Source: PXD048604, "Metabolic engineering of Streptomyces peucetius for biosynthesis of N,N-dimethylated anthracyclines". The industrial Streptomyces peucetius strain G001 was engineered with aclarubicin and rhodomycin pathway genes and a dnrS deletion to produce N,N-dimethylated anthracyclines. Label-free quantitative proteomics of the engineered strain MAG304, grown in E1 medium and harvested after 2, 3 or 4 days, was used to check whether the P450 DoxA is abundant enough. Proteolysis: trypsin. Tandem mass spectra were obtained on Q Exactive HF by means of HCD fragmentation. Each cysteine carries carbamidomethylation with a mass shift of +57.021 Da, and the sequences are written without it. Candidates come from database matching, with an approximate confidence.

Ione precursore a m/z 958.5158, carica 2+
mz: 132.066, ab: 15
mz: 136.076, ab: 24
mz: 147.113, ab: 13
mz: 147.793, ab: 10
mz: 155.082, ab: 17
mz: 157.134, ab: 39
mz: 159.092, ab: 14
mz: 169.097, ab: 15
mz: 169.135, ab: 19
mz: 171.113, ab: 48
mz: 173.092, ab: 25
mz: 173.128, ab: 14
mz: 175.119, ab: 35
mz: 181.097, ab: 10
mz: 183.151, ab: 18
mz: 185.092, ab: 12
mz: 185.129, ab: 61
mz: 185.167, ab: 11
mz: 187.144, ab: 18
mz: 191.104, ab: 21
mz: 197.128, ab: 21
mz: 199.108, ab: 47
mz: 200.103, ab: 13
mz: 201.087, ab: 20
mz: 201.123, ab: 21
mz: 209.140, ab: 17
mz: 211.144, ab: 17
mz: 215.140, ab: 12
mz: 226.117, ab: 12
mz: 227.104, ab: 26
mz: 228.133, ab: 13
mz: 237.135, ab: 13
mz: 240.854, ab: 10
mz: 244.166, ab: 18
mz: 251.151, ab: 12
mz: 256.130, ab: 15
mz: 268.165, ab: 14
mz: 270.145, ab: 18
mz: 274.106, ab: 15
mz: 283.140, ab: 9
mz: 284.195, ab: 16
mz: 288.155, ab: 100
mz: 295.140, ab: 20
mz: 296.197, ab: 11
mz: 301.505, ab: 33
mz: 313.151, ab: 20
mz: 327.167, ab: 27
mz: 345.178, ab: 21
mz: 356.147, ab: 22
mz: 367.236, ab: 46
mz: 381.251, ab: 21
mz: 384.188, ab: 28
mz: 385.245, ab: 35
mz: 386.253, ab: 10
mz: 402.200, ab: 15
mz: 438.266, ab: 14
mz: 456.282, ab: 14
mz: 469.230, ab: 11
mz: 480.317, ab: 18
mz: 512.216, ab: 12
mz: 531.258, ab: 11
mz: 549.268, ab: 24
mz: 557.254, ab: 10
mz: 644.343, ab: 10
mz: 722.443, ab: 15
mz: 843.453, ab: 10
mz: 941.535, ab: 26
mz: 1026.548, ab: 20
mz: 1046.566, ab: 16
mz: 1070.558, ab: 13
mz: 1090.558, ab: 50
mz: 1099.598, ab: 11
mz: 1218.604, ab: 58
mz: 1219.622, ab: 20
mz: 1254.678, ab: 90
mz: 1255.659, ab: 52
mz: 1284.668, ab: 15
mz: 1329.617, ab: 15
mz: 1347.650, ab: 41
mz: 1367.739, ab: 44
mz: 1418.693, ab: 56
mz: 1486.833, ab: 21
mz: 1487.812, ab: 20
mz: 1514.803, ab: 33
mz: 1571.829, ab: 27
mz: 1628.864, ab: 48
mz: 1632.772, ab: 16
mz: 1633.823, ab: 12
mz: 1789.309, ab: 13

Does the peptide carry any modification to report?
Negative.

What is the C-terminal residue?
A, that is, alanine.

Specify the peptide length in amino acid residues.
A total of 19 residues.

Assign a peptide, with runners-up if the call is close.
- AIVTLAEGDRIDIFGGPTA - confident, 99%

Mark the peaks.
GP internal at 155.082; a2 at 157.134; PT-CO internal at 171.113; y2-H2O at 173.092; VT-CO internal at 173.128; PT-H2O internal at 181.097; b2 at 185.129; TL-CO internal at 187.144; y2 at 191.104; TL-H2O internal at 197.128; PT internal at 199.108; AE internal at 201.087; VT internal at 201.123; TL internal at 215.140; GPT internal at 256.130; y3-H2O at 270.145; b3 at 284.195; y3 at 288.155; GGPT internal at 313.151; y4-H2O at 327.167; y4 at 345.178; b4-H2O at 367.236; y5-H2O at 384.188; b4 at 385.245; y5 at 402.200; b5-H2O at 480.317; y6-H2O at 531.258; y6 at 549.268; y7-H2O at 644.343; b10 at 1026.548; y10 at 1046.566; y12 at 1218.604; b12 at 1254.678; y13 at 1347.650; b13 at 1367.739; y14 at 1418.693; a14 at 1486.833; b14 at 1514.803; b15 at 1571.829; b16 at 1628.864